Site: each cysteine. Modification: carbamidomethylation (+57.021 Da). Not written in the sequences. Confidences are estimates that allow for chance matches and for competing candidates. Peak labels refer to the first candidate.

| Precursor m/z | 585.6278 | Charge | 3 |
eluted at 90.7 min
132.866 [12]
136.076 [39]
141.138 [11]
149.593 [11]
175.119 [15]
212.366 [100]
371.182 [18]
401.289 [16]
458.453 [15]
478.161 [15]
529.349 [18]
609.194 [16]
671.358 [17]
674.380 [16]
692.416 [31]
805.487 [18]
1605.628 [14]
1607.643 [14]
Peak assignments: 175.119 y1; 401.289 y3; 529.349 y4; 692.416 y5; 805.487 y6; 136.076 immonium Y
Peptide candidates:
* NDHICYFLYQILR: highly likely, 90%
Chemical formula: C81H119N21O21S | Explained intensity: 35% | Specificity: one end was not made by the enzyme

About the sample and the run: The sample was prepared from Homo sapiens. Sample details: strain: SGBS; material: differentiating adipocytes (cells); treatment: adipogenic differentiation; extract: acetyl-lysine immunoaffinity enriched peptides. Digestion of the proteins employed trypsin. For these measurements the instrument was Q Exactive HF.